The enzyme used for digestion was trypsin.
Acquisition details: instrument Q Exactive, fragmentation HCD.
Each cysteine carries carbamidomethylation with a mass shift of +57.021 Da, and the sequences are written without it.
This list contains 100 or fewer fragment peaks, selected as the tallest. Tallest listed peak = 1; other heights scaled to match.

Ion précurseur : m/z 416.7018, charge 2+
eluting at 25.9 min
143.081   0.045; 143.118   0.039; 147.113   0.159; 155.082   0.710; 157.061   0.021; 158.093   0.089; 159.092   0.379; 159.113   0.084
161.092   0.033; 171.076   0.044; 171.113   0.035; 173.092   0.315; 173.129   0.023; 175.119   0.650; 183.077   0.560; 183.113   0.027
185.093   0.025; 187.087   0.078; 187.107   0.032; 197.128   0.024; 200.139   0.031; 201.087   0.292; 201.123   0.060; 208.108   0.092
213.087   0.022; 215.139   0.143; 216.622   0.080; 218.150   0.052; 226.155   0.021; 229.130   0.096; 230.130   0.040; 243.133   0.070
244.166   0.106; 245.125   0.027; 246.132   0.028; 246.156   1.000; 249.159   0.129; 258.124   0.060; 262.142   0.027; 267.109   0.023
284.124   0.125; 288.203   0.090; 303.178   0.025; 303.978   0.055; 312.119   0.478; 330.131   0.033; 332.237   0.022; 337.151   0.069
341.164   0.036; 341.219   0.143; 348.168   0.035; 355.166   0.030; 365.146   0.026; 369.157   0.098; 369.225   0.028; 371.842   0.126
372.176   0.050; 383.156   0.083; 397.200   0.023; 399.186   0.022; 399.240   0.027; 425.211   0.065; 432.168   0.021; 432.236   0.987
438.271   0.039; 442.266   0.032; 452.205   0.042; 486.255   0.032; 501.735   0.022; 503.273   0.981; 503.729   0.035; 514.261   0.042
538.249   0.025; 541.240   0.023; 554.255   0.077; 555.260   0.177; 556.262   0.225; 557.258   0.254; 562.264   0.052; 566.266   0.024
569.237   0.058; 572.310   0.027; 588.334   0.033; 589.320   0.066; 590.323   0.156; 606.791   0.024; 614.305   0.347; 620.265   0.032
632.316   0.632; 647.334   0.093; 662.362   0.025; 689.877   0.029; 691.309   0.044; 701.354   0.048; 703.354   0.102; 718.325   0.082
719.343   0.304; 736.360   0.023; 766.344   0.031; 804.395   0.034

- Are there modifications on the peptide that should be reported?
  No, there is none to report.

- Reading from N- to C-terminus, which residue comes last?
  Arginine (R).

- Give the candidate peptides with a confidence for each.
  {"EAEAWAR": "99%"}

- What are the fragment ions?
  175.119 (y(1)), 246.156 (y(2)), 432.236 (y(3)), 503.273 (y(4)), 632.316 (y(5)), 703.354 (y(6)), 201.087 (b(2)), 330.131 (b(3)), 158.093 (y(1)-NH3), 229.130 (y(2)-NH3), 614.305 (y(5)-H2O), 183.077 (b(2)-H2O), 312.119 (b(3)-H2O), 383.156 (b(4)-H2O), 569.237 (b(5)-H2O), 173.092 (a(2)), 230.130 (AW-CO internal), 258.124 (AW internal), 159.092 (Imm-W)

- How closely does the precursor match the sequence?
  The mass error is +1.8 ppm, as the calculated m/z is 416.7010.